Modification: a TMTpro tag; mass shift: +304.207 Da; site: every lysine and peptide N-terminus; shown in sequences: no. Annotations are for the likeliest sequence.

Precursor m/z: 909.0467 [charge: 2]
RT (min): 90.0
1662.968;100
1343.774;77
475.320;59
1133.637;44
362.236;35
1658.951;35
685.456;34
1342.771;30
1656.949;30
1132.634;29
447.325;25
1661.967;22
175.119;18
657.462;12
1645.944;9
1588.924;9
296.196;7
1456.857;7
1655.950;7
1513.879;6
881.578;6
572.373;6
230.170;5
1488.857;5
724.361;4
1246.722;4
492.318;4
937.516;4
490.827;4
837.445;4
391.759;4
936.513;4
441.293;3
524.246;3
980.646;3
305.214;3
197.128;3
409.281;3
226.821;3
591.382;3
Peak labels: {"175.119": "y1", "296.196": "internal PVV", "305.214": "tag ion", "362.236": "b1", "409.281": "internal IPVV", "447.325": "a2", "475.320": "b2", "524.246": "y4", "572.373": "b3", "657.462": "a4", "685.456": "b4", "724.361": "y6", "837.445": "y7", "881.578": "b6", "936.513": "y8", "937.516": "y8 M+1", "980.646": "b7", "1132.634": "y10", "1342.771": "y12"}
Best hit: GLPIPVVITVYADR
Est. probability: 0.99
Chemical formula: C79[13C]7H142N18[15N]2O22 | Error: +0.3 ppm | Bond coverage: 9 of 13 | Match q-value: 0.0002 | Stretches of unproven order: P5-V6, T9-V10, Y11-D13

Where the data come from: The digestion used trypsin. MS used: Orbitrap Fusion Lumos.